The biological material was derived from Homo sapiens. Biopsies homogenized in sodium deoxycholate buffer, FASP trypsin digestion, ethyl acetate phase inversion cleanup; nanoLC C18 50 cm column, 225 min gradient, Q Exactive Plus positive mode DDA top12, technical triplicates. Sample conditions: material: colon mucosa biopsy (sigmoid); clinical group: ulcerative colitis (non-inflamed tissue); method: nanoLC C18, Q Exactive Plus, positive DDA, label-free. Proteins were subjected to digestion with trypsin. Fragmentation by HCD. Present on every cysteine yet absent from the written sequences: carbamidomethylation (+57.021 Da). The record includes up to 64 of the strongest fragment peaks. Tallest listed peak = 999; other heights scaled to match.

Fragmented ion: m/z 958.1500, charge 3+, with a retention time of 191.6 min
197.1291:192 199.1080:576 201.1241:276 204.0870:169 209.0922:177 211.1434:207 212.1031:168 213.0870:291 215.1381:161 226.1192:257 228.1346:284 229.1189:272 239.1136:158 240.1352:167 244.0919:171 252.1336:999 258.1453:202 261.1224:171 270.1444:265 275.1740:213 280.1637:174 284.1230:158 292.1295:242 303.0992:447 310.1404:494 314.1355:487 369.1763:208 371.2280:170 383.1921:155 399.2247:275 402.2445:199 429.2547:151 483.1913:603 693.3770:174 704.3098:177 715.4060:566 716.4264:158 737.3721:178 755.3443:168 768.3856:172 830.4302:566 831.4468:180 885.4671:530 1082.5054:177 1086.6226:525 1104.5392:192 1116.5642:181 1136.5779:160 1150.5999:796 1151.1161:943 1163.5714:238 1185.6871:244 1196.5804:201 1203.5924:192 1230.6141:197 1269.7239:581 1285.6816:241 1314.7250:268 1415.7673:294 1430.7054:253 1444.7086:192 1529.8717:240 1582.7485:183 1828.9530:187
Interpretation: [Carbamyl]-MEPTAPSLTEEDLTEVKKDALENLR
Confidence in the match: 0.90
Modifications: carbamylation on the N-terminus
Molecular formula: C121H202N32O46S
Theoretical neutral mass: 2871.4172 Da
Precursor error: +3.8 ppm
Intensity explained: 19%
Source protein: B-cell lymphoma/leukemia 10 (BCL10, O95999)
Residues: 1-25
Fragment assignments: y3 at 402.2445 | y6 at 715.4060 | y7 at 830.4302 | y9 at 1086.6226 | y20²⁺ at 1150.5999 | y10 at 1185.6871 | y11 at 1314.7250 | y12 at 1415.7673